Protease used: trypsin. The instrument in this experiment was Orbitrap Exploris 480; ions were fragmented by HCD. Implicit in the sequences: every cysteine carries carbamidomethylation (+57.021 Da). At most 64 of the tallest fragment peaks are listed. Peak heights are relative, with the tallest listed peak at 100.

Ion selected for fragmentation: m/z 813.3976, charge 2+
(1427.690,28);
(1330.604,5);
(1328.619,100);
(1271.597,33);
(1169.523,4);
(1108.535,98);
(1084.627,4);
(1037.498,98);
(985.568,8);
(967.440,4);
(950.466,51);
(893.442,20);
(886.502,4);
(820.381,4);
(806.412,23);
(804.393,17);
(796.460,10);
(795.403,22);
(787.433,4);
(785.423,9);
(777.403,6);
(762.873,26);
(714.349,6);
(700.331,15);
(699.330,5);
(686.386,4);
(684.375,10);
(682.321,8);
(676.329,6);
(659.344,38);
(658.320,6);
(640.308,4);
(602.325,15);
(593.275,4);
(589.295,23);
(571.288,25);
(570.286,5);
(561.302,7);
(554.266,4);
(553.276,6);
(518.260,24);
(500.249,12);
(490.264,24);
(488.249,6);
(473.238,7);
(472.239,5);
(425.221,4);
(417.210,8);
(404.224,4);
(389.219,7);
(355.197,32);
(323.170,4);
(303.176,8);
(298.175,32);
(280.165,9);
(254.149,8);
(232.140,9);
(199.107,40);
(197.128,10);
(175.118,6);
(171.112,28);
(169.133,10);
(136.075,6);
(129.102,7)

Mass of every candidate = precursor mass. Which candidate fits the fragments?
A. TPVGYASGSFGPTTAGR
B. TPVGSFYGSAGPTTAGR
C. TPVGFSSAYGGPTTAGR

Answer: A, TPVGYASGSFGPTTAGR. The matched b and y ions number 24 for A, 17 for B and 19 for C.

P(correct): 0.99
Explained peaks:
- 136.075: imm(Y)
- 169.133: int PV-CO
- 171.112: a2
- 175.118: y1
- 197.128: int PV
- 199.107: b2
- 232.140: y2
- 254.149: int PVG
- 280.165: b3-H2O
- 298.175: b3
- 303.176: y3
- 355.197: b4
- 404.224: y4
- 417.210: int PVGY
- 488.249: y5-NH3
- 490.264: a5
- 500.249: b5-H2O
- 518.260: b5
- 561.302: a6
- 571.288: b6-H2O
- 589.295: b6
- 602.325: y6
- 658.320: b7-H2O
- 659.344: y7
- 676.329: b7
- 714.349: y15(2+)
- 762.873: y16(2+)
- 804.393: p-H2O(2+)
- 806.412: y8
- 820.381: b9
- 893.442: y9
- 950.466: y10
- 967.440: b10
- 1037.498: y11
- 1108.535: y12
- 1271.597: y13
- 1328.619: y14
- 1427.690: y15